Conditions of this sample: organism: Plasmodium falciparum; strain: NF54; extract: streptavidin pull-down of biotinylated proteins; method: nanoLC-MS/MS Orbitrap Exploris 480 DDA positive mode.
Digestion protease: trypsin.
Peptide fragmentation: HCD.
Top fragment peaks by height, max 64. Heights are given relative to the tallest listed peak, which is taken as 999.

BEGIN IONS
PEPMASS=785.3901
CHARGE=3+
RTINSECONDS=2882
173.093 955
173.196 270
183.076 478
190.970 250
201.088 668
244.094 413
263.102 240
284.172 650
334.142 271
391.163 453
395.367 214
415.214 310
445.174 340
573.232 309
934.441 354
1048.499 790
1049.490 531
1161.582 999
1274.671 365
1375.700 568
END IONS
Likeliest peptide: EAFDQFLQTLLNNYEIMHK (strong)
Calculated mass: 2353.1413 Da; Share of listed intensity explained: 87%; Cleavages seen: 8 of 18; Measured neutral mass: 2353.148 Da; Order not fixed by the main ion series: E1-A2, F3-Q8, N13-I16, H18-K19
Annotated peaks: a2 at 173.09, b2-H2O at 183.08, b2 at 201.09, internal DQ at 244.09, internal FD at 263.10, y2 at 284.17, internal AFD at 334.14, internal FDQ at 391.16, y3 at 415.21, b4-H2O at 445.17, b5-H2O at 573.23, y7 at 934.44, y8 at 1048.50, y9 at 1161.58, y10 at 1274.67, y11 at 1375.70